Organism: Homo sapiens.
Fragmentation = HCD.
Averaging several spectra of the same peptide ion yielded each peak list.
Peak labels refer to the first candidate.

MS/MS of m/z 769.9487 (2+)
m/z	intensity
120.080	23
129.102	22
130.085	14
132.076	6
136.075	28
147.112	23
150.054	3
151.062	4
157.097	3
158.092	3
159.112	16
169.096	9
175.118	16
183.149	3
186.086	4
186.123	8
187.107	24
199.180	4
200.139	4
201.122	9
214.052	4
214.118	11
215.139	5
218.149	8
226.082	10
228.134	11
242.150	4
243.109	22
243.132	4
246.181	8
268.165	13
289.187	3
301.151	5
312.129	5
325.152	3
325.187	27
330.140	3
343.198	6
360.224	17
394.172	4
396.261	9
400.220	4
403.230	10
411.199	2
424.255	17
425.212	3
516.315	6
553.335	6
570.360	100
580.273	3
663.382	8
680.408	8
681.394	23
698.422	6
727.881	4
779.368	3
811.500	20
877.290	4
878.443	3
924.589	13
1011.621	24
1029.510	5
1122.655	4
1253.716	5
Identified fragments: 147.112 = y1 +K, 246.181 = y2 +V, 360.224 = y3 +N, 570.360 = y5 +PL, 698.422 = y6 +Q, 811.500 = y7 +L, 924.589 = y8 +L, 1011.621 = y9 +S, 1253.716 = y11 +NQ, 187.107 = b2 +VS, 400.220 = b4 +VN, 129.102 = y1-H2O, 130.085 = y1-NH3, 343.198 = y3-NH3, 553.335 = y5-NH3, 681.394 = y6-NH3, 1122.655 = y10-NH3, 169.096 = b2-H2O, 268.165 = b3-H2O, 159.112 = a2, 186.123 = VN-CO internal, 200.139 = LN-CO internal, 201.122 = SL internal, 214.118 = VN internal, 228.134 = LN internal, 242.150 = LQ internal, 243.109 = NQ internal, 301.151 = SVN internal, 312.129 = NQS-H2O internal, 325.187 = PLN internal, 330.140 = NQS internal, 424.255 = PLNV internal
Peptide call: VSVNQSLLQPLNVK
Chance of being right: 0.99
Mods: none
Intensity explained: 70%
Cleavages seen: 11 of 13
Protein: Keratin, type II cytoskeletal 2 epidermal (KRT2, P35908)
Protein positions: 153-166
Stretches of unproven order: V1-S2, P10-L11